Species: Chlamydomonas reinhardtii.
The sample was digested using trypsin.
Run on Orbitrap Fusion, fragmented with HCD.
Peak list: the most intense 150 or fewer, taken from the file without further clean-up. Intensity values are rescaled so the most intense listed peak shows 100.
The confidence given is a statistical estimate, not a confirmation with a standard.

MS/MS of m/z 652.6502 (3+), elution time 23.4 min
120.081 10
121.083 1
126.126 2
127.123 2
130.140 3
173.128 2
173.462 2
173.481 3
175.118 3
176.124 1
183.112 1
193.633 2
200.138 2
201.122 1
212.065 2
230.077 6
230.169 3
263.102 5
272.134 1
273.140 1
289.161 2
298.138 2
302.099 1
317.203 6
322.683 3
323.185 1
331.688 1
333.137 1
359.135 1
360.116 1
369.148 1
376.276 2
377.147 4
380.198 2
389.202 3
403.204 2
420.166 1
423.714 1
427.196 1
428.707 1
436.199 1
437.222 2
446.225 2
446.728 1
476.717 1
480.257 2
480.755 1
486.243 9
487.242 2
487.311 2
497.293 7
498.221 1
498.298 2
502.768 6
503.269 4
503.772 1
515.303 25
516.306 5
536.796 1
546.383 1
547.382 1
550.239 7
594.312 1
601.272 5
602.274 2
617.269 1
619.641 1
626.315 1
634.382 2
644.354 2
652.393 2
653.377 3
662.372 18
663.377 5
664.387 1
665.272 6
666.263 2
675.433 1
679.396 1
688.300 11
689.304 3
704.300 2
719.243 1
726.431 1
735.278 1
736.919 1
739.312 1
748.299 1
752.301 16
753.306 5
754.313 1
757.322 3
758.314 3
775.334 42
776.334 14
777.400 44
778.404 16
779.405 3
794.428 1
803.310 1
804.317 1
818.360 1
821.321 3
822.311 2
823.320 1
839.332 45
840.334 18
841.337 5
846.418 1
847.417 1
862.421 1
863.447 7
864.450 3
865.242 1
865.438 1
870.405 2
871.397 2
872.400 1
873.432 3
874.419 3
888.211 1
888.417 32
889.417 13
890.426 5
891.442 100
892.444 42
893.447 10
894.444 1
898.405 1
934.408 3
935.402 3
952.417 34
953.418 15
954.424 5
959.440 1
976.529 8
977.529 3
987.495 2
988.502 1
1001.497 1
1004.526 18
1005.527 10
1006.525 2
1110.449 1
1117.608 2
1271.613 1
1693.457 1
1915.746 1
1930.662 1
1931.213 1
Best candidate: [TMT6plex]-SPTFDNILSSDM[Oxidation]NNR
Estimated probability: 99%
Formula: C78[13C]4H131N22[15N]O30S; Precursor error: +1.5 ppm; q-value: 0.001; Protein's organism: Chlamydomonas reinhardtii
Fragment ions: 120.08 -> F immonium | 121.08 -> F immonium 13C | 126.13 -> reporter | 127.12 -> reporter | 130.14 -> reporter | 173.13 -> int(LS-CO) | 175.12 -> y1 | 176.12 -> y1 13C | 183.11 -> int(LS-H2O) | 201.12 -> int(LS) | 230.08 -> int(DN) | 230.17 -> intact tag | 263.10 -> int(FD) | 272.13 -> y2-NH3 | 289.16 -> y2 | 317.20 -> b1 | 333.14 -> y5++ | 377.15 -> int(FDN) | 403.20 -> y3 | 420.17 -> y7++ | 476.72 -> y8++ | 486.24 -> y4-CH4SO | 487.24 -> y4-CH4SO 13C | 487.31 -> a3 | 497.29 -> b3-H2O | 498.30 -> b3-H2O 13C | 515.30 -> b3 | 516.31 -> b3 13C | 550.24 -> y4 | 601.27 -> y5-CH4SO | 602.27 -> y5-CH4SO 13C | 644.35 -> b4-H2O | 662.37 -> b4 | 663.38 -> b4 13C | 664.39 -> b4 13C2 | 665.27 -> y5 | 688.30 -> y6-CH4SO | 689.30 -> y6-CH4SO 13C | 735.28 -> y6-NH3 | 752.30 -> y6 | 753.31 -> y6 13C | 754.31 -> y6 13C2 | 775.33 -> y7-CH4SO | 776.33 -> y7-CH4SO 13C | 777.40 -> b5 | 778.40 -> b5 13C | 779.41 -> b5 13C2 | 821.32 -> y7-H2O | 822.31 -> y7-NH3 | 823.32 -> y7-NH3 13C | 839.33 -> y7 | 840.33 -> y7 13C | 841.34 -> y7 13C2 | 863.45 -> a6 | 864.45 -> a6 13C | 873.43 -> b6-H2O | 874.42 -> b6-NH3 | 888.42 -> y8-CH4SO | 889.42 -> y8-CH4SO 13C | 890.43 -> y8-CH4SO 13C2 | 891.44 -> b6 | 892.44 -> b6 13C | 893.45 -> b6 13C2 | 894.44 -> b6 13C3 | 934.41 -> y8-H2O | 952.42 -> y8 | 953.42 -> y8 13C | 954.42 -> y8 13C2 | 976.53 -> a7 | 977.53 -> a7 13C | 987.50 -> b7-NH3 | 988.50 -> b7-NH3 13C | 1001.50 -> y9-CH4SO | 1004.53 -> b7 | 1005.53 -> b7 13C | 1006.53 -> b7 13C2 | 1117.61 -> b8